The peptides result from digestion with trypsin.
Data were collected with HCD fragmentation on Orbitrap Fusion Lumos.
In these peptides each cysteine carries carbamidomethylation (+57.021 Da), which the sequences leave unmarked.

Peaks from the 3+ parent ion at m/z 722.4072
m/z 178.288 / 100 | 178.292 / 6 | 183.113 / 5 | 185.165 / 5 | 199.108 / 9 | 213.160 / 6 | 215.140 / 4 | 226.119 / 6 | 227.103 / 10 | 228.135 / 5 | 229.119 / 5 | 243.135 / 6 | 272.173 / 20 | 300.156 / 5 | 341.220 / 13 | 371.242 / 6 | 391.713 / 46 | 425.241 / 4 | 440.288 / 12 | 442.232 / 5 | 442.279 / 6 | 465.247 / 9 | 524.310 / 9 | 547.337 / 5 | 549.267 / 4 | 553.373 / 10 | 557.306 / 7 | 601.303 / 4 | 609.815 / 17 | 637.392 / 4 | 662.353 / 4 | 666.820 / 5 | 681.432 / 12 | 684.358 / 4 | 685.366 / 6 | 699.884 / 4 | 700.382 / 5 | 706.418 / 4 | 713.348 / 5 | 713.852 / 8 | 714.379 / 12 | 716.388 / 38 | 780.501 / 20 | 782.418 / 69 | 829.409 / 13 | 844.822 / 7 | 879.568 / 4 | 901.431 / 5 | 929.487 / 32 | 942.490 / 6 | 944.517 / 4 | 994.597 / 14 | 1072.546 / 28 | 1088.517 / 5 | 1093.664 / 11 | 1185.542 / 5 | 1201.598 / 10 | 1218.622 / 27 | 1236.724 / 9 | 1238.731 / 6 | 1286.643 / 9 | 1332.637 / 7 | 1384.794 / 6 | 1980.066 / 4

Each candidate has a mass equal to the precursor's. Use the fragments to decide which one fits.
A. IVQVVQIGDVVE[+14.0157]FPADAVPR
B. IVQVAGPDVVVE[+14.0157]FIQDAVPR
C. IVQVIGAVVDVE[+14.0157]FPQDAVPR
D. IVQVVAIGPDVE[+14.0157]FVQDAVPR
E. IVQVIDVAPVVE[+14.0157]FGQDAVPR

C
Matched fragment ions of the b and y series: 8 for A, 8 for B, 21 for C, 9 for D and 10 for E.

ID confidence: strong, 90%
Fragment assignments:
272.173 → y2
371.242 → y3
442.279 → y4
557.306 → y5
685.366 → y6
782.418 → y7
391.713 → y7²⁺
929.487 → y8
465.247 → y8²⁺
1072.546 → y9
1286.643 → y11
213.160 → b2
341.220 → b3
440.288 → b4
553.373 → b5
681.432 → b7
780.501 → b8
879.568 → b9
994.597 → b10
1093.664 → b11
1236.724 → b12
684.358 → y12-H2O²⁺
185.165 → a2
215.140 → int. VE[+14.0157]-CO
226.119 → int. PQ
228.135 → int. VQ
243.135 → int. VE[+14.0157]